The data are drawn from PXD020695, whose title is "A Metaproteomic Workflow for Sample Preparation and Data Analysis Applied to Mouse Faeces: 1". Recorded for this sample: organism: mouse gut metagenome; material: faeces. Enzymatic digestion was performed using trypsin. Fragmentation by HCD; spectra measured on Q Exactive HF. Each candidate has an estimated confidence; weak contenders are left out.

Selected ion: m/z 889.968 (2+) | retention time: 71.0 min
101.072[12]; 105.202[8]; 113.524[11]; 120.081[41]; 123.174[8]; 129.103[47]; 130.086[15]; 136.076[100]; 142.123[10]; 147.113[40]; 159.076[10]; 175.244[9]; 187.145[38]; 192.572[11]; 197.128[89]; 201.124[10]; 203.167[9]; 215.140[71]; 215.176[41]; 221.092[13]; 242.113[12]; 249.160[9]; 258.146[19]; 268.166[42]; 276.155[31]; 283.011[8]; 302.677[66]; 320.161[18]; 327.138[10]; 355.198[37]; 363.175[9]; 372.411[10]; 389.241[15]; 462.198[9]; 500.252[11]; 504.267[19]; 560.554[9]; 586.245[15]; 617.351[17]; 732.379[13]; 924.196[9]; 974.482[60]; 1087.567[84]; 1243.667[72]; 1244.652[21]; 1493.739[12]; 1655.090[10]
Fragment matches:
y1: 147.113
y2: 276.155
y3: 389.241
y4: 504.267
y5: 617.351
y6: 732.379
y8: 974.482
y9: 1087.567
y11: 1243.667
y13: 1493.739
b2: 215.140
y1-H2O: 129.103
y1-NH3: 130.086
y2-H2O: 258.146
b2-H2O: 197.128
b3-H2O: 268.166
b4-H2O: 355.198
a2: 187.145
int(AS): 159.076
int(YG): 221.092
int(YGV): 320.161
imm(Q): 101.072
imm(Y): 136.076
Potential peptides:
  LTASYGVINQDIDIEK (confident)
PTMs: none | Elemental formula: C78H127N19O28 | Theoretical neutral mass: 1777.9098 Da | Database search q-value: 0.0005 | Stretches of unproven order: L1-T2, S4-Y5, G6-V7, N9-Q10